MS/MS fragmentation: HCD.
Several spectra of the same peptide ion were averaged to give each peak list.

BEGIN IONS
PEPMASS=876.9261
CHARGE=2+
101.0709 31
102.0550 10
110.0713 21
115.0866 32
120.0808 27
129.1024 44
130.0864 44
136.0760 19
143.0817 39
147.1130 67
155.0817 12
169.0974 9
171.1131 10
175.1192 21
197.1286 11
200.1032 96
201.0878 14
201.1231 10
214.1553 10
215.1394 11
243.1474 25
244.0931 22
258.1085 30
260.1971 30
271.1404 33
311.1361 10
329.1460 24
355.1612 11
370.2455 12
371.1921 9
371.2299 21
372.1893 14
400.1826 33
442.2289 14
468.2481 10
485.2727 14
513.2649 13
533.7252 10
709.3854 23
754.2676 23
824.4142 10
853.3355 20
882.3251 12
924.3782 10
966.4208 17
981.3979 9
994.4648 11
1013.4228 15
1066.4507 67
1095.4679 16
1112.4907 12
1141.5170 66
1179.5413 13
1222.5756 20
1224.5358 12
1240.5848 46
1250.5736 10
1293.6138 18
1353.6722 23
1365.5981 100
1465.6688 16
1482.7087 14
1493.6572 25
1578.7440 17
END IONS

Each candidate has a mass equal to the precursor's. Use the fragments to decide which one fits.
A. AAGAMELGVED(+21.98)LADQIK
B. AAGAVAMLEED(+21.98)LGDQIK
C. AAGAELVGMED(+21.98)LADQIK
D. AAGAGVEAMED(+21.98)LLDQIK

Candidate C.

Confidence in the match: 99%
Assigned peaks: [(101.0709, "immonium Q"), (102.0550, "immonium E"), (115.0866, "a2+"), (129.1024, "y1-H2O+"), (130.0864, "y1-NH3+"), (143.0817, "b2+"), (147.1130, "y1+"), (200.1032, "b3+"), (201.0878, "internal-AE"), (243.1474, "a4+"), (244.0931, "internal-DQ"), (258.1085, "internal-GAE"), (260.1971, "y2+"), (271.1404, "b4+"), (329.1460, "internal-AGAE"), (370.2455, "y3-H2O+"), (371.1921, "internal-GAEL"), (371.2299, "y3-NH3+"), (372.1893, "a5+"), (400.1826, "b5+"), (485.2727, "y4-H2O+"), (513.2649, "b6+"), (824.4142, "y7+"), (1066.4507, "b11+"), (1141.5170, "y10+"), (1179.5413, "b12+"), (1222.5756, "y11-H2O+"), (1240.5848, "y11+"), (1250.5736, "b13+"), (1353.6722, "y12+"), (1365.5981, "b14+"), (1465.6688, "a15+"), (1482.7087, "y13+"), (1493.6572, "b15+")]